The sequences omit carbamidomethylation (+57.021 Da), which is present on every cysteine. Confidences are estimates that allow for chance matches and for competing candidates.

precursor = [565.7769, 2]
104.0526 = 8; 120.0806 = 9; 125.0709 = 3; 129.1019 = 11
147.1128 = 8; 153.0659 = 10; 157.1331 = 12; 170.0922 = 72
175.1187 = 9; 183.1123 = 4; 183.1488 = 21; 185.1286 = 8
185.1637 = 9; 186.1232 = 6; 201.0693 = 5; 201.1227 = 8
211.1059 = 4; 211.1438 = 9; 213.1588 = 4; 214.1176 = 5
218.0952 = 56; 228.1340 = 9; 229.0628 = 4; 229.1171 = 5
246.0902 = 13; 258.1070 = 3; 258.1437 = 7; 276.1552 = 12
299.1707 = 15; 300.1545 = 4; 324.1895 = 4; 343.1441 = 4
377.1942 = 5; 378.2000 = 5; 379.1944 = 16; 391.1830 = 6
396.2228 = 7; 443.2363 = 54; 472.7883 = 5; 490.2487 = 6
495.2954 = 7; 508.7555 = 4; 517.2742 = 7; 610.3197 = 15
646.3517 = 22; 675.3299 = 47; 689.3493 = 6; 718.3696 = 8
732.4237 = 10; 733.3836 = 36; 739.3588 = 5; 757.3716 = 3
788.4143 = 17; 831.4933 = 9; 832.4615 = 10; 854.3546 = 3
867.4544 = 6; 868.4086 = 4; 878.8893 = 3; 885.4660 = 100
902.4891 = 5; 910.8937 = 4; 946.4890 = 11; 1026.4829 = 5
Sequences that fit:
#1 NMPIGQVDEK - firm
Modified residues: none
Chemical formula: C47H79N13O17S
Precursor error: -4.0 ppm
Explained intensity: 55%
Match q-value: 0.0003
Peak labels:
ion	m/z
y1 +K	147.11
y2 +E	276.16
y3 +D	391.18
y4 +V	490.25
y6 +GQ	675.33
y7 +I	788.41
y8 +P	885.47
y8 2+	443.24
y9 2+ +M	508.76
b2 +NM	246.09
b3 +P	343.14
y1-H2O	129.10
y2-H2O	258.14
y8-H2O	867.45
b2-NH3	229.06
a2	218.10
internal PI-CO	183.15
internal PI	211.14
internal QV	228.13
internal IGQ	299.17
internal PIGQ	396.22
internal PIGQV	495.30
internal PIGQVD	610.32
imm. M	104.05

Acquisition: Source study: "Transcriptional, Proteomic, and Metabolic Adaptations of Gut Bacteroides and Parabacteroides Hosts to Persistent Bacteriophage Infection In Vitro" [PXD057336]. Protein cleavage by trypsin. Fragment spectra were generated by HCD and measured on Orbitrap Exploris 480.